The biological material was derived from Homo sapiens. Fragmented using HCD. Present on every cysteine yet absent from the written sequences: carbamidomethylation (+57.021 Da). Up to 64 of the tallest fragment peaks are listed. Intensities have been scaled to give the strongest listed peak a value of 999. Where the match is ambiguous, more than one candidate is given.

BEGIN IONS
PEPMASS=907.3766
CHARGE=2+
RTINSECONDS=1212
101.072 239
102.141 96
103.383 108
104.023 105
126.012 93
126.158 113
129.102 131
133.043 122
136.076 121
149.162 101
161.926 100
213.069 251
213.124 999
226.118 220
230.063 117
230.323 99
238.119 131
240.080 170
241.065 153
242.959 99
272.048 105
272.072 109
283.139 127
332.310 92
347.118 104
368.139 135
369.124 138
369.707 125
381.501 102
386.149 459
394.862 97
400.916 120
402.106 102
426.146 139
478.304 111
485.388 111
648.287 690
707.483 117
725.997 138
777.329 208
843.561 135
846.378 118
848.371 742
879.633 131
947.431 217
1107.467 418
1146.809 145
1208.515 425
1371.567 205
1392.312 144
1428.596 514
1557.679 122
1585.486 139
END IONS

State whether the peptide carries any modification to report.
The answer is no.

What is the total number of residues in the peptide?
15 residues long.

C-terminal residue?
The residue is arginine (R).

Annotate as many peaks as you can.
648.287 -> y5+; 777.329 -> y6+ +E; 848.371 -> y7+ +A; 947.431 -> y8+ +V; 1107.467 -> y9+ +C; 1208.515 -> y10+ +T; 1371.567 -> y11+ +Y; 1428.596 -> y12+ +G; 386.149 -> b3+ +CPQ; 240.080 -> b2-H2O+; 368.139 -> b3-H2O+; 369.124 -> b3-NH3+; 426.146 -> b4-NH3+; 133.043 -> a1+; 226.118 -> int PQ; 283.139 -> int PQG; 101.072 -> Q immonium; 136.076 -> Y immonium

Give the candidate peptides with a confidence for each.
CPQGYTCVAEGQCQR
Match confidence: 99%

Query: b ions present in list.
b3.

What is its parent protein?
Progranulin (GRN, P28799), residues 404 to 418.